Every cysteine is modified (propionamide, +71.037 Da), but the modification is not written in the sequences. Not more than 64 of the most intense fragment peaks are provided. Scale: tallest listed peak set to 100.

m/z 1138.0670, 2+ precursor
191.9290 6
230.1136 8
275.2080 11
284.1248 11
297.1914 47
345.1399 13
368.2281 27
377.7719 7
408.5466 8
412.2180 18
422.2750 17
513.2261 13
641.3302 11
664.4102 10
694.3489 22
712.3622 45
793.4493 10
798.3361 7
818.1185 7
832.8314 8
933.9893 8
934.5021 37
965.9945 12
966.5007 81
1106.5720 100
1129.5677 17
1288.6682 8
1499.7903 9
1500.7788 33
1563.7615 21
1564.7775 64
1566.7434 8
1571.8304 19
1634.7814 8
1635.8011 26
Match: TQDPAKAPNSPDM[+15.9949]LEIEFKK (fairly confident)
PTMs: oxidation on M13; Chemical formula: C99H159N25O34S; Mass error: -0.3 ppm; Explained intensity: 42%; Bonds covered: 9 of 19; Taxon: Bos taurus; Stretches of unproven order: T1-Q2, P4-A5, P8-L14, I16-E17
Assignments: 230.1136 b2; 275.2080 y2; 284.1248 internal-DPA; 297.1914 internal-PAK; 345.1399 b3; 368.2281 internal-PAKA; 412.2180 internal-DPAK; 422.2750 y3; 513.2261 b5; 641.3302 b6; 664.4102 y5; 694.3489 b7-H2O; 712.3622 b7; 793.4493 y6; 965.9945 y17++; 1129.5677 precursor-NH3++; 1563.7615 y13; 1634.7814 y14

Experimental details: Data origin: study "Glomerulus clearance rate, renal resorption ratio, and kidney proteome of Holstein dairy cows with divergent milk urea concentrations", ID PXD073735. Material from Bos taurus was analysed. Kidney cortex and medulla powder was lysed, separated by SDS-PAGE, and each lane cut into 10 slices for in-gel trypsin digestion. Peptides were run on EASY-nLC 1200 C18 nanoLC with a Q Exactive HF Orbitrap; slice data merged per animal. The digestion used trypsin. The instrument in this experiment was Q Exactive HF.